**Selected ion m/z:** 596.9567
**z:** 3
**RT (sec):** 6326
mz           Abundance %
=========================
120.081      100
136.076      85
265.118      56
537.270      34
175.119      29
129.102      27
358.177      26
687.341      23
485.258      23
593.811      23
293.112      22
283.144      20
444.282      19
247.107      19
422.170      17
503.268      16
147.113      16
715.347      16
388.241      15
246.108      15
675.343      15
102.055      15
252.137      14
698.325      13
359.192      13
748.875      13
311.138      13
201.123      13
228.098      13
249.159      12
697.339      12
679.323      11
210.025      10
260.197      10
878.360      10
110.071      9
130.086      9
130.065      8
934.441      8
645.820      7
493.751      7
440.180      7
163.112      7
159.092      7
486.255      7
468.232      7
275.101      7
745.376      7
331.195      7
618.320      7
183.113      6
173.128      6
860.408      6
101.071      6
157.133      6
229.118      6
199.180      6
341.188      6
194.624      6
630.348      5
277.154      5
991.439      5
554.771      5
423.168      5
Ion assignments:
- 175.119: y1+
- 388.241: y3+
- 194.624: y3++
- 503.268: y4+
- 252.137: y4++
- 715.347: y6+
- 358.177: y6++
- 493.751: y9++
- 537.270: y10++
- 593.811: y11++
- 675.343: y12++
- 748.875: y13++
- 293.112: b2+
- 440.180: b3+
- 485.258: y4-H2O+
- 697.339: y6-H2O+
- 275.101: b2-H2O+
- 422.170: b3-H2O+
- 102.055: a1+
- 265.118: a2+
- 173.128: int(IS-CO)
- 183.113: int(IS-H2O)
- 201.123: int(IS)
- 228.098: int(SSA-H2O)
- 246.108: int(SSA)
- 249.159: int(YI-CO)
- 277.154: int(YI)
- 283.144: int(YF-CO)
- 311.138: int(YF)
- 359.192: int(ISSA)
- 120.081: F immonium
- 136.076: Y immonium
Call: EYFYISSAIPDN[Deamidated]GRR
P(correct): 0.99
Modifications: deamidation on N12; Precursor mass error: +0.2 ppm; Backbone bonds with an ion: 9 of 14; Precursor neutral mass: 1787.848 Da

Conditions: The analysed material came from Homo sapiens. For digestion, trypsin was used. Fragmentation = HCD.